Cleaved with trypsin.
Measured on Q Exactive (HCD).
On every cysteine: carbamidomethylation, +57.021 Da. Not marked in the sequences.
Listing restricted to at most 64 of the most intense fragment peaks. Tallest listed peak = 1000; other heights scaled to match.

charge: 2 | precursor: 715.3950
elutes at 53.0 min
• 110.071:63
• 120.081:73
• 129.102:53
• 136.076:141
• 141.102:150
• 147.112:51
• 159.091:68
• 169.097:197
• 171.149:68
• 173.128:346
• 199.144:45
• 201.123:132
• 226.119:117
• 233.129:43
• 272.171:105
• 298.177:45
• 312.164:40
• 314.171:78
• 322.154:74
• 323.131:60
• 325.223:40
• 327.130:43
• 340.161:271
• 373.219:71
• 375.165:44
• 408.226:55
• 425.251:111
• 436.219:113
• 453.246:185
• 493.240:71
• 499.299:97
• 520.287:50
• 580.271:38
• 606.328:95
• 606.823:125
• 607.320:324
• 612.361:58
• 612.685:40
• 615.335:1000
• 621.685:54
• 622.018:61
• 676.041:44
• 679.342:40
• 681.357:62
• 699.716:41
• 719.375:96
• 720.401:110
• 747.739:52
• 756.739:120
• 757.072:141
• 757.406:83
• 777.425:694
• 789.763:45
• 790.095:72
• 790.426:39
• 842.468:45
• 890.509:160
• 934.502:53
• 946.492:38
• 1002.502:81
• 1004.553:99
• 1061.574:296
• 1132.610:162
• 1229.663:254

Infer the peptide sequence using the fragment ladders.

The neutral mass calculated from the precursor m/z 715.3950 and charge 2+ is 1428.775 Da.

Starting from water plus a proton (19.018), the y series reads from the C-terminus:
y2 272.171: +253.153 = perhaps P + R (order unknown)
y3 373.219: +101.048 = T
y4 520.287: +147.068 = F
y5 607.320: +87.033 = S
y6 720.401: +113.081 = L/I
y7 777.425: +57.024 = G
y8 890.509: +113.084 = L/I
y9 1004.553: +114.044 = N
y10 1061.574: +57.021 = G
y11 1132.610: +71.036 = A
y12 1229.663: +97.053 = P
Subtracting the last y ion from MH+: 200.12 = perhaps L/I + S, or T + V (order unknown)

b ions in order from the N-terminus, measured from a proton (1.007):
b2 201.123: +200.116 = perhaps L/I + S, or T + V (order unknown)
b3 298.177: +97.054 = P

Combined: [200.116]PAGNLGLSFT[253.153]. These steps give only the mass of each gap. I and L are not distinguished.

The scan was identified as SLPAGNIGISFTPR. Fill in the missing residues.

SL accounts for the 200.116 gap (calc. 200.116).
PR accounts for the 253.153 gap (calc. 253.154).
Whole peptide: calculated 1428.773 Da, measured 1428.775.

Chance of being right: 0.99
Peaks accounted for:
272.171 y2
373.219 y3
520.287 y4
607.320 y5
720.401 y6
777.425 y7
890.509 y8
1004.553 y9
1061.574 y10
1132.610 y11
1229.663 y12
615.335 y12^2
201.123 b2
298.177 b3
606.328 y12-H2O^2
606.823 y12-NH3^2
408.226 b5-H2O
173.128 a2
141.102 internal PA-CO
169.097 internal PA
226.119 internal PAG
340.161 internal PAGN
453.246 internal PAGNI
120.081 imm F